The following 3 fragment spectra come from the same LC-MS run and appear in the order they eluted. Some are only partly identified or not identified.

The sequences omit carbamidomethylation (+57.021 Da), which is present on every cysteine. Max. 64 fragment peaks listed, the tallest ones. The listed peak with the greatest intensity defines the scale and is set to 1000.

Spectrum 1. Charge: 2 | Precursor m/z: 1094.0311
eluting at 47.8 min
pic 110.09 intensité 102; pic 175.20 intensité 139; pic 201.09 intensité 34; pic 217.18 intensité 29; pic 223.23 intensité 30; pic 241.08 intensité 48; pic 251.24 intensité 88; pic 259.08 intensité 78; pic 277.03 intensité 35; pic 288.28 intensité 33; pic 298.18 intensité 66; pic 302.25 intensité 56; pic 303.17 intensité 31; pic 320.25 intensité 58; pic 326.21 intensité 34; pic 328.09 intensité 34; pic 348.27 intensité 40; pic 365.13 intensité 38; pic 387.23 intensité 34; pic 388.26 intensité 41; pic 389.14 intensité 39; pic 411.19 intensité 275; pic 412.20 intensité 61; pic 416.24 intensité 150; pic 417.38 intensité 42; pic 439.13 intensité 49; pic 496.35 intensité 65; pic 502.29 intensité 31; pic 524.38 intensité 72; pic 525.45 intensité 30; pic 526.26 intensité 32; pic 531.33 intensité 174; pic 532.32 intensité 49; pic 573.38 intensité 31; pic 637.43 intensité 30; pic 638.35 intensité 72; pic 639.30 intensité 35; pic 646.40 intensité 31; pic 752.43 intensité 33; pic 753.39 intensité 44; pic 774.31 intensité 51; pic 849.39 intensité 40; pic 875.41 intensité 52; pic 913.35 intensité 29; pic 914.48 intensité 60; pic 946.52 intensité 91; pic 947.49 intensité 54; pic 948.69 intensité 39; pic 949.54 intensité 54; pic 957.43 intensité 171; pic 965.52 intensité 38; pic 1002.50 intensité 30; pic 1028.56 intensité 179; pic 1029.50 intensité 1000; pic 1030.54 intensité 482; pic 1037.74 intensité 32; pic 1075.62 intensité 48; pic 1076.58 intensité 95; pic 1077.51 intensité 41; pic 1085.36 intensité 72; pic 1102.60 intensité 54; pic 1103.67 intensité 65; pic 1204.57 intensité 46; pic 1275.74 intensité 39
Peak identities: {"b3+": 411.19, "y9-NH3+": 1028.56, "y4+": 531.33, "y17++": 957.43, "y3+": 416.24, "y1+": 175.20, "immonium H": 110.09, "y8+": 946.52, "b5+": 638.35, "b4+": 524.38, "a4+": 496.35, "b3+ isotope": 412.20, "y8+ isotope": 947.49, "y10+": 1102.60, "y7+": 875.41, "y6+": 774.31, "y4+ isotope": 532.32, "y3+ isotope": 417.38, "b8-H2O+": 965.52, "b5+ isotope": 639.30, "b6+": 752.43, "y2+": 288.28, "y5+": 646.40, "b4+ isotope": 525.45}
Assignment: ICHLNNCATGVATQDDKLR at M+1
Confidence in the match: 0.90
Lower-ranked matches: ICHLN(deam)NCATGVATQDDKLR [0.05]
A deamidated peptide is hard to tell from a heavier isotope of the unmodified one.
Elemental formula: C88H148N30O31S2 | Explained intensity: 39% | Bonds covered: 14 of 18 | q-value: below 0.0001 | Observed mass: 2186.048 Da (M+1 peak) | Residues the ladder does not order: I1-C2, C7-T9, G10-V11

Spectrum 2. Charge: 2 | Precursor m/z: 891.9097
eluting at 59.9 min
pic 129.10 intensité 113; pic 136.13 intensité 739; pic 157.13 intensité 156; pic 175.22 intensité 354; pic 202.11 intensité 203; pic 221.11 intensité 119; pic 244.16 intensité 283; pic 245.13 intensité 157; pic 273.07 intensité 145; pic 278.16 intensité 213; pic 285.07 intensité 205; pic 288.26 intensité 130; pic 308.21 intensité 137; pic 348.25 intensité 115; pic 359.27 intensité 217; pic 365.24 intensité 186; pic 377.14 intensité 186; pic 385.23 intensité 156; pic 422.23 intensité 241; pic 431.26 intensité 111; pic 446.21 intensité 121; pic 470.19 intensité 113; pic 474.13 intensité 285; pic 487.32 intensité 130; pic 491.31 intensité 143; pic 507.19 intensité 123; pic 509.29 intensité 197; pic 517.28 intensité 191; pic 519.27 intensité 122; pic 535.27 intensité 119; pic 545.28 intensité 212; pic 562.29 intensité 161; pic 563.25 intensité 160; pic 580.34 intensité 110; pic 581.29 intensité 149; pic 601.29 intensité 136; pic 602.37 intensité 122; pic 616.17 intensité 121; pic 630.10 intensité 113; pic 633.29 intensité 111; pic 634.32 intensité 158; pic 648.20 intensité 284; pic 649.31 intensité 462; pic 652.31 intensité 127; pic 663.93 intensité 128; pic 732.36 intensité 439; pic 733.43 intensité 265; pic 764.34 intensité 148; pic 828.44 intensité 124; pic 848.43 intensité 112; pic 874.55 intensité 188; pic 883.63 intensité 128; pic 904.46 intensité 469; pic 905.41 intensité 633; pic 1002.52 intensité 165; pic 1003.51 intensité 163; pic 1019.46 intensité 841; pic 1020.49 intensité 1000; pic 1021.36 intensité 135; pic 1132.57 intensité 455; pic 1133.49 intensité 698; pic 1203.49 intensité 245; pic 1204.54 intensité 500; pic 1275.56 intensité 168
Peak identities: {"y9+": 1019.46, "immonium Y": 136.13, "y8+": 904.46, "y10+": 1132.57, "y6+": 732.36, "y1+": 175.22, "y6+ isotope": 733.43, "y11+": 1203.49, "b4+": 422.23, "y3+": 359.27, "b5+": 509.29, "b6-H2O+": 562.29, "b7-NH3+": 634.32, "y1-H2O+": 157.13, "b8+": 764.34, "b5-H2O+": 491.31, "b3+": 308.21, "y5+": 601.29, "y2+": 288.26, "y4+": 487.32, "y16++": 848.43, "b7-H2O+": 633.29, "b6+": 580.34}
Assignment: SGYNSAALN(deam)GDMNQALR
Confidence in the match: 0.65
Lower-ranked matches: SGYNSAALNGDMN(deam)QALR [0.30]
Same sequence; the site is what is uncertain.
Observed mass: 1781.805 Da

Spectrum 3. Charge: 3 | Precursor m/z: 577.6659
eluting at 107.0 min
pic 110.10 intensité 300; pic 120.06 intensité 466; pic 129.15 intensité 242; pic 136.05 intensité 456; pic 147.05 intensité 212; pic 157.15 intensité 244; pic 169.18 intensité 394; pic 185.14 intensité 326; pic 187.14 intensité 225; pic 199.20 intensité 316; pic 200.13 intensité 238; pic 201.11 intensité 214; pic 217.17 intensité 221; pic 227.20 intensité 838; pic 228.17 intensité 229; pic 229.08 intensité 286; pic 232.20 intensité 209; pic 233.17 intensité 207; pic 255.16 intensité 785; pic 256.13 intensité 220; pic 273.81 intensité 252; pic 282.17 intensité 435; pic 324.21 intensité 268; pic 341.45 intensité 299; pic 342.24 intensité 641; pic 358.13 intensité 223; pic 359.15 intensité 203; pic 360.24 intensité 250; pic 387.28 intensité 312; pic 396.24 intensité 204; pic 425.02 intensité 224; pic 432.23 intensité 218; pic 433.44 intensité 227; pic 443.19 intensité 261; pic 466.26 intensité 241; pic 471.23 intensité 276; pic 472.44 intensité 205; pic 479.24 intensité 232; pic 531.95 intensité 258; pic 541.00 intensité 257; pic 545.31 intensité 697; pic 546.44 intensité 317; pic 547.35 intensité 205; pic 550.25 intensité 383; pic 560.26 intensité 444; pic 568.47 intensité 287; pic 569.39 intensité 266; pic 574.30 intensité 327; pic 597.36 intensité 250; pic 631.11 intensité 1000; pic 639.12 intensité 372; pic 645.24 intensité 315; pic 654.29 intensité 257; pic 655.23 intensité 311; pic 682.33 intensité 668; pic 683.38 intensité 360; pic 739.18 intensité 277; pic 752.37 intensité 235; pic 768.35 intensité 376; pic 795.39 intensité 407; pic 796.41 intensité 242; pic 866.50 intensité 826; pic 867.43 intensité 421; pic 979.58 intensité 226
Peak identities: {"y12++": 631.11, "a2+": 227.20, "y8+": 866.50, "b2+": 255.16, "y5+": 545.31, "y6+": 682.33, "b3+": 342.24, "y8+ isotope": 867.43, "y7+": 795.39, "b5-H2O+": 550.25, "b6+": 639.12, "y6+ isotope": 683.38, "y5+ isotope": 546.44, "immonium H": 110.10, "y14++": 739.18, "b4+": 471.23, "b3-H2O+": 324.21, "a4+": 443.19, "y1-H2O+": 157.15, "b7+": 752.37, "b8++": 433.44, "y9+": 979.58, "y2+": 232.20}
Assignment: (+26)-LDSEPALIALHSLLGR
Confidence in the match: 0.90
Explained intensity: 47% | Bonds covered: 10 of 15 | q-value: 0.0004 | Observed mass: 1729.976 Da | Residues the ladder does not order: L1-D2, P5-A6, S12-L14, G15-R16

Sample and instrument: Proteolysis was carried out with trypsin. Instrument = Orbitrap Fusion Lumos. The fragment scans are low resolution (about ±0.5 m/z).